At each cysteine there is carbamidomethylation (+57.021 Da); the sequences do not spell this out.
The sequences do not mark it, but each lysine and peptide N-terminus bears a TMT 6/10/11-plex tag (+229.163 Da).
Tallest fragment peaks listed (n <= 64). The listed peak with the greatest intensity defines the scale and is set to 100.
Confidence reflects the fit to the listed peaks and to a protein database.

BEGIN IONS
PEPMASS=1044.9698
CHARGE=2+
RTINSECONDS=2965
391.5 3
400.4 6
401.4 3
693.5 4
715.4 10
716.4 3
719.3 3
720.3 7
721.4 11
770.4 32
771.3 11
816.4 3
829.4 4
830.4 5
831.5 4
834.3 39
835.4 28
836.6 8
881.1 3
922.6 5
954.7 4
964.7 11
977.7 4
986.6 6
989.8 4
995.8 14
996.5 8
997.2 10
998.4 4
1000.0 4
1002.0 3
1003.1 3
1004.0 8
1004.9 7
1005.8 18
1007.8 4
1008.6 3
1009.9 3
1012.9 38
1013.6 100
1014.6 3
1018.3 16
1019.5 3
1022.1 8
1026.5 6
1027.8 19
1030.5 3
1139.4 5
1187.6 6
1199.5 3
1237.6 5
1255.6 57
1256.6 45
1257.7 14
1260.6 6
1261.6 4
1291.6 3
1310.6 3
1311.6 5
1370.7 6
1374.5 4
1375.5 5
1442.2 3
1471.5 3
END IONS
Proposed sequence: M(+15.99)Y(+79.97)VDPSEINPSMPQR
Match probability: 0.99
Chemical formula: C83[13C]4H139N21[15N]O31PS2
Matched intensity: 31%
Bond coverage: 6 of 14
From protein: 1-phosphatidylinositol 4,5-bisphosphate phosphodiesterase gamma-2 (PLCG2, P16885)
Taxon: Homo sapiens
Measured neutral mass: 2087.925 Da
Residues whose order the peaks leave open: M1-V3, P5-S6, E7-I8, S11-R15
Matched peaks:
715.4,y6
829.4,y7
1255.6,y11
1370.7,y12
719.3,b3
834.3,b4
1018.3,b6
1260.6,b8
1374.5,b9
1471.5,b10
1237.6,y11-H2O
816.4,b4-H2O
716.4,y6 iso1
1019.5,b6 iso1
1256.6,y11 iso1
1261.6,b8 iso1

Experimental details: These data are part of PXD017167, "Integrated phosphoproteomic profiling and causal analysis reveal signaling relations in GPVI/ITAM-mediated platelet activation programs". Organism: Homo sapiens. Sample conditions: material: washed platelets; clinical group: healthy; extract: phosphotyrosine immunoaffinity enriched peptides. Digest: trypsin. Mass spectrometer: Orbitrap Fusion ETD. Fragmentation method: CID. Fragment tolerance: 0.5 m/z.